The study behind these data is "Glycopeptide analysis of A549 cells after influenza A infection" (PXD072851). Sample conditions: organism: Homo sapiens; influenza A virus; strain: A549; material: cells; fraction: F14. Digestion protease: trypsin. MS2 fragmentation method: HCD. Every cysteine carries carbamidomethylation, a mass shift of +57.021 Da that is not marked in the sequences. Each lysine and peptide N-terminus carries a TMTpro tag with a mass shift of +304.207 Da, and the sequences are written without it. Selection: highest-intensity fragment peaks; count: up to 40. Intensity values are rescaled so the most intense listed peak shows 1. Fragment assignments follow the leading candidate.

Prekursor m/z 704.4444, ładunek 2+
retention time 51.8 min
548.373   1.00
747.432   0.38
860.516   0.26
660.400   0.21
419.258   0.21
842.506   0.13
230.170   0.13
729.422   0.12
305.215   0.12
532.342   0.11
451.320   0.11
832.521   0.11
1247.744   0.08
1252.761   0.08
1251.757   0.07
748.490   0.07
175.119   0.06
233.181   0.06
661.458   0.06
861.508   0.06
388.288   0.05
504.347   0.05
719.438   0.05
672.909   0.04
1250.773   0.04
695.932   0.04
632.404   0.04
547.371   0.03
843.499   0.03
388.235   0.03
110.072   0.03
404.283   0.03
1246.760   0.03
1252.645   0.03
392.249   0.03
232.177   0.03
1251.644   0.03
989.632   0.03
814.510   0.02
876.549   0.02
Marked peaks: 305.215 is whole tag, 419.258 is b1+, 451.320 is y1+, 504.347 is a2+, 532.342 is b2+, 548.373 is y2+, 632.404 is a3+, 660.400 is b3+, 661.458 is y3+, 695.932 is p-NH3++, 719.438 is a4+, 729.422 is b4-H2O+, 747.432 is b4+, 748.490 is y4+, 832.521 is a5+, 842.506 is b5-H2O+, 860.516 is b5+, 876.549 is y5+, 989.632 is y6+
Peptide: NLQSIPK (0.99)
Modifications: only the fixed ones | Calculated monoisotopic mass: 1406.8742 Da | Mass error: +0.0 ppm | Matched intensity: 75% | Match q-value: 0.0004